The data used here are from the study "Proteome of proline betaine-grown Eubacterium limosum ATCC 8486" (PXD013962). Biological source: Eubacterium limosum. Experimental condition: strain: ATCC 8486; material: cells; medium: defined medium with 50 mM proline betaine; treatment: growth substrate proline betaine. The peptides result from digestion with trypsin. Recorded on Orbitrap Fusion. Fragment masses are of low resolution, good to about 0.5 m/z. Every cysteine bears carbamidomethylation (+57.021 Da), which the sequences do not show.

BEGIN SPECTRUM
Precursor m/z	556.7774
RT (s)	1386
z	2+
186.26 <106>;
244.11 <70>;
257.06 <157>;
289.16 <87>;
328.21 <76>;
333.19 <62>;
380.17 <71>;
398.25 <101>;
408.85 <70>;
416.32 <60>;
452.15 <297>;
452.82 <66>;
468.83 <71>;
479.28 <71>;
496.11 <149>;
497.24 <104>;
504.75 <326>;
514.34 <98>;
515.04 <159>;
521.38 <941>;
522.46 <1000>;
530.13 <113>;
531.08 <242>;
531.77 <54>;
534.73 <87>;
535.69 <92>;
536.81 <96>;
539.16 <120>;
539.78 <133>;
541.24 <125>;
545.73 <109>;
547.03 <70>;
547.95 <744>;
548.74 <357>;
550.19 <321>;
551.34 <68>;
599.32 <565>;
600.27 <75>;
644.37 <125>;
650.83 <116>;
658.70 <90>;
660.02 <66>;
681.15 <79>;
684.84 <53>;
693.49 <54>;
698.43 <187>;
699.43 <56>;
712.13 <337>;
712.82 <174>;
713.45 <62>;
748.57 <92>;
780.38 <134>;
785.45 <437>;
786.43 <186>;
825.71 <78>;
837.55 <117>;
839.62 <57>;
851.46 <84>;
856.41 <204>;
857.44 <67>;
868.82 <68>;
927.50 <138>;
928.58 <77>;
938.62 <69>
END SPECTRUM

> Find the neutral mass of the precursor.
1111.540 Da = 2 × (m/z − 1.00728).

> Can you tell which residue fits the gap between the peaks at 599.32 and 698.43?
With a residue mass of 99.07, valine (V) matches the gap of 99.11.

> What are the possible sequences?
ANAASVFYNR (firm, 99%)

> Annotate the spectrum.
b2 = 186.26; b3 = 257.06; y2 = 289.16; b4 = 328.21; b5-NH3 = 398.25; y3 = 452.15; b6 = 514.34; y9^2 = 521.38; precursor-H2O^2 = 547.95; y4 = 599.32; y4 isotope = 600.27; b7-NH3 = 644.37; y5 = 698.43; y5 isotope = 699.43; y6 = 785.45; y6 isotope = 786.43; y7 = 856.41; y7 isotope = 857.44; y8 = 927.50; y8 isotope = 928.58

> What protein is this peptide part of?
Endolytic murein transglycosylase (mltG, A0AAC9W284), residues 386 to 395.

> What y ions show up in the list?
y2, y3, y4, y5, y6, y7, y8 and y9.